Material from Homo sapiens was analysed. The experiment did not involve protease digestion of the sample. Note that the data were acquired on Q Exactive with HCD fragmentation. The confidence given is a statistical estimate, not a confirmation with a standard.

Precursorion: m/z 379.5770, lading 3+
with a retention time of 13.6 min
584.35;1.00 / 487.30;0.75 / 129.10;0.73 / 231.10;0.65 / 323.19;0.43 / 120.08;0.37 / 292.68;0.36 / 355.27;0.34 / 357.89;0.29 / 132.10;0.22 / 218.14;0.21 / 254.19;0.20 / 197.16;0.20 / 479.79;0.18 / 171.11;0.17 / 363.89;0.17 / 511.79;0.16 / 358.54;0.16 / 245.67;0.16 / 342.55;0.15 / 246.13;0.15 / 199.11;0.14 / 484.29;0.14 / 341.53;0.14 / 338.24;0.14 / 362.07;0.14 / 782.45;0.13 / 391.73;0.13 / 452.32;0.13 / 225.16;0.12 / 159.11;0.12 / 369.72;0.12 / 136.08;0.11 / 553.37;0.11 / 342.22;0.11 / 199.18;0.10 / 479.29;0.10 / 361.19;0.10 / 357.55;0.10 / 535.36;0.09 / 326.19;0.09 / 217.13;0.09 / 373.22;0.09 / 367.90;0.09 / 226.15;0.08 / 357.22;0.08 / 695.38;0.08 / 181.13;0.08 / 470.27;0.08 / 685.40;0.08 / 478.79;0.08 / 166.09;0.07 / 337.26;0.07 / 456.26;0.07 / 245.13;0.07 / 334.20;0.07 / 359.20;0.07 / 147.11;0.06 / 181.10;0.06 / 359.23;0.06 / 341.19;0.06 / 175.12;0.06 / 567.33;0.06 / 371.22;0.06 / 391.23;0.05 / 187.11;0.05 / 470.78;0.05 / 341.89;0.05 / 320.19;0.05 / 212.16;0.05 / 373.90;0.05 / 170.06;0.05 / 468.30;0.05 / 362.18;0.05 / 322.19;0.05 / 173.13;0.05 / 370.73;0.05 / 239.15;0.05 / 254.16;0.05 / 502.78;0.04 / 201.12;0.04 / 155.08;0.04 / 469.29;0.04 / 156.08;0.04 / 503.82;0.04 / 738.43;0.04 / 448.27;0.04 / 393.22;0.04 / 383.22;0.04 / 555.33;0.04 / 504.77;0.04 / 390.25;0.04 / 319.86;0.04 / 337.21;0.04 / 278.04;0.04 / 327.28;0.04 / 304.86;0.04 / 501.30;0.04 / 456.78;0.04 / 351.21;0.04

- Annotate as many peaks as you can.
  y1-H2O: 129.10
y1: 147.11
b2-NH3: 225.16
y5(2+): 292.68
a3: 327.28
y6-H2O(2+): 334.20
b3-H2O: 337.26
b3-NH3: 338.24
PRS internal: 341.19
PPR internal: 351.21
b3: 355.27
y3-NH3: 373.22
prec-NH3(3+): 373.90
y3: 390.25
y7(2+): 391.73
y8(2+): 448.27
b4: 452.32
y4-H2O: 469.29
y4-NH3: 470.27
y4: 487.30
b5-H2O: 535.36
b5: 553.37
y5-NH3: 567.33
y5: 584.35
y6: 685.40
y7: 782.45

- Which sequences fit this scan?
  KIIPTPPRSK
Conf.: very strong

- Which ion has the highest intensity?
  Peak at m/z 584.35, assigned y5: the last 5 residues (PPRSK), charge 1+.

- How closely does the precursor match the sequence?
  Theoretical m/z 379.5765; mass error +1.3 ppm.

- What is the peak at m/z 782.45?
  The ion at m/z 782.45 is y7, corresponding to the last 7 residues (PTPPRSK), charge 1+.

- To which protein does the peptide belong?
  Membrane-bound transcription factor site-1 protease (MBTPS1, Q14703), residues 612 to 621.